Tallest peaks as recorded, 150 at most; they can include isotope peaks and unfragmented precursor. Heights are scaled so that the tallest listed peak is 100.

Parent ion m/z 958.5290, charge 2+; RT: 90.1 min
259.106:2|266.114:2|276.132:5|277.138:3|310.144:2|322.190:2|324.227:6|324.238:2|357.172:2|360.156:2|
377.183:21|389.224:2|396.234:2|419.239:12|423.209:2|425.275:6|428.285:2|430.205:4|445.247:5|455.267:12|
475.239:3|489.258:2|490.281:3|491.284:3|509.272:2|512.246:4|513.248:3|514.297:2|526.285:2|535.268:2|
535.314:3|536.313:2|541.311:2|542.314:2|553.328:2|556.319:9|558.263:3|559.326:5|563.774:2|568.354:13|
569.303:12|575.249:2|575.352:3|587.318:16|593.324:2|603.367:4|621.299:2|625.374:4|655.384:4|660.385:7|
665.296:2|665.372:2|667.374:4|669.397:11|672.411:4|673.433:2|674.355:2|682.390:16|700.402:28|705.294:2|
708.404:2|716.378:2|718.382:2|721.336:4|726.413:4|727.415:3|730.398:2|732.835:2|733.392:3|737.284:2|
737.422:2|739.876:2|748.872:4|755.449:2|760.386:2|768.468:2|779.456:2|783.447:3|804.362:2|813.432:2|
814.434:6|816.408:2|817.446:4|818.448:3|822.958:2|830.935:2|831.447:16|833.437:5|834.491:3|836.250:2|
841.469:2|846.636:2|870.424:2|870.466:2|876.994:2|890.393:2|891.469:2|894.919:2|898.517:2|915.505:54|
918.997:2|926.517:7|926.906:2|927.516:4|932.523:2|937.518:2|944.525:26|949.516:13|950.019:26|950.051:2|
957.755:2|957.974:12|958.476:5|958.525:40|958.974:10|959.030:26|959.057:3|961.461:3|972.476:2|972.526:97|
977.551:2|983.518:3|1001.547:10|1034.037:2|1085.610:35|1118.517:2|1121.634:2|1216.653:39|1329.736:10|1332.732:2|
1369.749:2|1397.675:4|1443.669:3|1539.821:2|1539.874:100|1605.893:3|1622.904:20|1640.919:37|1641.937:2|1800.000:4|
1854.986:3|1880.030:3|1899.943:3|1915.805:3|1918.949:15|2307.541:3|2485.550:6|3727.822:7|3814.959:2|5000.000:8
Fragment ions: 259.106 b2-NH3, 276.132 b2, 322.190 y2, 324.227 int(PII), 360.156 b3-NH3, 377.183 b3, 419.239 y3, 425.275 int(TPII), 455.267 int(PIIM), 490.281 y4, 559.326 a5, 568.354 int(PIIMI), 569.303 b5-H2O, 587.318 b5, 603.367 y5, 625.374 int(PIIMIG), 660.385 y6, 665.372 y13^2, 672.411 a6, 682.390 b6-H2O, 700.402 b6, 813.432 b7-H2O, 831.447 b7, 915.505 y9, 926.517 b8-H2O, 927.516 b8-H2O M+1, 944.525 b8, 949.516 precursor-H2O^2, 950.019 precursor-NH3^2, 958.525 precursor^2, 959.030 precursor^2 M+1, 972.526 y10, 1001.547 b9, 1085.610 y11, 1216.653 y12, 1329.736 y13, 1539.874 y15, 1622.904 y16-H2O, 1640.919 y16
Assignment: FQTPIIMIGPGTGLAPFR
Reliability: confident
Theoretical neutral mass: 1915.0390 Da; Precursor error: +2.3 ppm; Intensity explained: 69%; Bond coverage: 12 of 17; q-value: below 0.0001; Neutral mass: 1915.043 Da

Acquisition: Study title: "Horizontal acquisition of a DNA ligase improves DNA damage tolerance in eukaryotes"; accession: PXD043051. Species sampled: Adineta vaga. The sample: material: whole animal soluble protein extract. Proteolysis: trypsin. The measurements were made on timsTOF Pro.